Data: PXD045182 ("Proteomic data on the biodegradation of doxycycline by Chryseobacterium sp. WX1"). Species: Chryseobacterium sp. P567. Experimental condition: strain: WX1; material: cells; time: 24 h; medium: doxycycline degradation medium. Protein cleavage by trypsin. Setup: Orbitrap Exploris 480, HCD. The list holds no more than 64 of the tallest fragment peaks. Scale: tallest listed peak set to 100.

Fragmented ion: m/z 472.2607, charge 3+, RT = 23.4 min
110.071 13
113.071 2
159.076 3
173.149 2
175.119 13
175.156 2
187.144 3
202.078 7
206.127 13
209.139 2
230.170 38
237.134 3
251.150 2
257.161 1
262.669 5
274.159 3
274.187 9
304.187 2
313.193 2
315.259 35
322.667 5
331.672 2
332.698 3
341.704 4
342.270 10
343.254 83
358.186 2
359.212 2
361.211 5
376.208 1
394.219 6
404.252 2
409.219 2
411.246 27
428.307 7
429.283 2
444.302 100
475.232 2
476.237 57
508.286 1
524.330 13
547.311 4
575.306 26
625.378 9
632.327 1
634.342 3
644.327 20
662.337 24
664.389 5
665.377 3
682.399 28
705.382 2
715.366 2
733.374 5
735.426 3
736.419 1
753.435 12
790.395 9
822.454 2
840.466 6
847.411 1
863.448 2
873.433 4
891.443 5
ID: [+229.1629]-MDVSAGTIHVR
Match probability: 0.99
Modifications: a TMT 6/10/11-plex tag on the N-terminus
Share of listed intensity explained: 59%
Bonds covered: 10 of 10
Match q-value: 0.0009
Termini: one end was not made by the enzyme
Assigned peaks:
mz,ion
110.071,immonium H
159.076,internal-SA
175.119,y1
206.127,y3^2
209.139,internal-HV-28
230.170,tag ion
237.134,internal-HV
251.150,internal-IH
257.161,y2-17
262.669,y4^2
274.187,y2
304.187,y5-18^2
313.193,y5^2
332.698,y6-18^2
341.704,y6^2
361.211,b1
394.219,y3-17
409.219,internal-GTIH
411.246,y3
476.237,b2
524.330,y4
547.311,a3
575.306,b3
625.378,y5
634.342,a4
644.327,b4-18
662.337,b4
664.389,y6-18
665.377,y6-17
682.399,y6
705.382,a5
715.366,b5-18
733.374,b5
735.426,y7-18
753.435,y7
790.395,b6
822.454,y8-18
840.466,y8
863.448,a7
873.433,b7-18
891.443,b7